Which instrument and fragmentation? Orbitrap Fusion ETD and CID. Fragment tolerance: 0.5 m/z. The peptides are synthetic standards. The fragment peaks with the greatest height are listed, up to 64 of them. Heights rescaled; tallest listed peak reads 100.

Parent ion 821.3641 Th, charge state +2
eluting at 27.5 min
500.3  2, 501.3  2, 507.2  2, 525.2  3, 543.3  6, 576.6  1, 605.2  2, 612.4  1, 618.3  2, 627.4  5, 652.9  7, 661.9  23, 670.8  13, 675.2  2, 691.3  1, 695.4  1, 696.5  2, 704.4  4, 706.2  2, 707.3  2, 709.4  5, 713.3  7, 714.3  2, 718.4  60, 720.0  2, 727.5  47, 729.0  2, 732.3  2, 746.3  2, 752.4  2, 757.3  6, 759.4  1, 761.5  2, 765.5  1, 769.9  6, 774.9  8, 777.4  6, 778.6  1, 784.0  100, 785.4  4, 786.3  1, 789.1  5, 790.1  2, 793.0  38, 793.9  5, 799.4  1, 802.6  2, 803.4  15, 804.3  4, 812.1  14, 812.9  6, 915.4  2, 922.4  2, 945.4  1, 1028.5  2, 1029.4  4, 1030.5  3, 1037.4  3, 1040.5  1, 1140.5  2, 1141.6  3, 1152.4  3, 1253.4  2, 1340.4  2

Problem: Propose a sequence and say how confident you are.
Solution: HLGHC(+57.02)TDTDDTSLLG, 99%

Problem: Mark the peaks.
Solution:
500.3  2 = ?, 501.3  2 = ?, 507.2  2 = ?, 525.2  3 = ?, 543.3  6 = ?, 576.6  1 = ?, 605.2  2 = ?, 612.4  1 = ?, 618.3  2 = ?, 627.4  5 = ?, 652.9  7 = ?, 661.9  23 = b12-H2O^2, 670.8  13 = b12^2, 675.2  2 = ?, 691.3  1 = ?, 695.4  1 = ?, 696.5  2 = ?, 704.4  4 = ?, 706.2  2 = ?, 707.3  2 = ?, 709.4  5 = ?, 713.3  7 = ?, 714.3  2 = ?, 718.4  60 = b13-H2O^2, 720.0  2 = ?, 727.5  47 = b13^2, 729.0  2 = ?, 732.3  2 = ?, 746.3  2 = ?, 752.4  2 = ?, 757.3  6 = ?, 759.4  1 = ?, 761.5  2 = ?, 765.5  1 = ?, 769.9  6 = ?, 774.9  8 = b14-H2O^2, 777.4  6 = ?, 778.6  1 = ?, 784.0  100 = b14^2, 785.4  4 = ?, 786.3  1 = ?, 789.1  5 = ?, 790.1  2 = ?, 793.0  38 = ?, 793.9  5 = ?, 799.4  1 = ?, 802.6  2 = ?, 803.4  15 = b7-H2O or y8-H2O, 804.3  4 = ?, 812.1  14 = prec-H2O^2, 812.9  6 = ?, 915.4  2 = ?, 922.4  2 = ?, 945.4  1 = ?, 1028.5  2 = ?, 1029.4  4 = ?, 1030.5  3 = ?, 1037.4  3 = ?, 1040.5  1 = ?, 1140.5  2 = ?, 1141.6  3 = ?, 1152.4  3 = b10, 1253.4  2 = ?, 1340.4  2 = ?

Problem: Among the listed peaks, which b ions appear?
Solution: b10, b12, b13 and b14.

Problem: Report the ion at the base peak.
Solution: m/z 784.0: b14^2, the first 14 residues (HLGHCTDTDDTSLL), charge 2+.